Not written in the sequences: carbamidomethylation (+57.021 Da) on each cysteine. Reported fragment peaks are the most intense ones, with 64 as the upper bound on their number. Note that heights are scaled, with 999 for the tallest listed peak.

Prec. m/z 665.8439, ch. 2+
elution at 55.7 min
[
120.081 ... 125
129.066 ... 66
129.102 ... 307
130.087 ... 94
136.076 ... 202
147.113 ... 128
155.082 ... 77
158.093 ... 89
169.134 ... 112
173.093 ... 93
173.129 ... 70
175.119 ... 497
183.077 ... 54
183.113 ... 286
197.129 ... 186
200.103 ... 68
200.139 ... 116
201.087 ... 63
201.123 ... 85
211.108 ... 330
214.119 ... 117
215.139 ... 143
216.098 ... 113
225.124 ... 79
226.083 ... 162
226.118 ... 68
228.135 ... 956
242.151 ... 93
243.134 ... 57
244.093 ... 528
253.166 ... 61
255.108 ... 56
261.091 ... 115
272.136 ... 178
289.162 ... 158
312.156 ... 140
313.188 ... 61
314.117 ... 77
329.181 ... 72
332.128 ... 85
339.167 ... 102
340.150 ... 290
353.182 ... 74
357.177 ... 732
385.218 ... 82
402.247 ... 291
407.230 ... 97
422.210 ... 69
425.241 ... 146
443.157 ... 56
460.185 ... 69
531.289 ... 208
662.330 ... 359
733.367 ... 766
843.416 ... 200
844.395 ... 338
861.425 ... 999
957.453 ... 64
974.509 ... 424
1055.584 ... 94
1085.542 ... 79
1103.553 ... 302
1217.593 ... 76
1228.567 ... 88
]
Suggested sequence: LNEIQAMEINR
Assignment confidence: 99%
Calculated monoisotopic mass: 1329.6711 Da | Precursor error: +1.6 ppm | Backbone bonds with an ion: 10 of 10 | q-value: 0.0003 | Source protein: Uncharacterized protein (TDE_0585, Q73Q59) | Protein positions: 439-449 | Protein's organism: Treponema denticola | Order not shown by the fragments: none
What each peak is: 861.43 is y7 | 228.14 is b2 | 733.37 is y6 | 357.18 is b3 | 244.09 is int. NE | 175.12 is y1 | 974.51 is y8 | 662.33 is y5 | 844.40 is y7-NH3 | 211.11 is b2-NH3 | 1103.55 is y9 | 402.25 is y3 | 340.15 is b3-NH3 | 531.29 is y4 | 843.42 is y7-H2O | 272.14 is y2-NH3 | 226.08 is int. NE-H2O | 289.16 is y2 | 215.14 is int. EI-CO | 200.14 is a2 | 261.09 is int. ME | 216.10 is int. NE-CO | 339.17 is b3-H2O | 242.15 is int. IQ | 158.09 is y1-NH3 | 332.13 is int. AME | 385.22 is y3-NH3 | 225.12 is int. EI-H2O | 1085.54 is y9-H2O | 314.12 is int. AME-H2O | 1217.59 is y10 | 329.18 is a3 | 460.19 is int. QAME | 422.21 is y7-H2O²⁺ | 200.10 is int. QA | 313.19 is int. IQA | 243.13 is int. EI

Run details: The sample comes from Treponema denticola ATCC 35405. Sample conditions: strain: ATCC 35405. Digestion: trypsin. The spectra come from Q Exactive, and fragmentation was by HCD.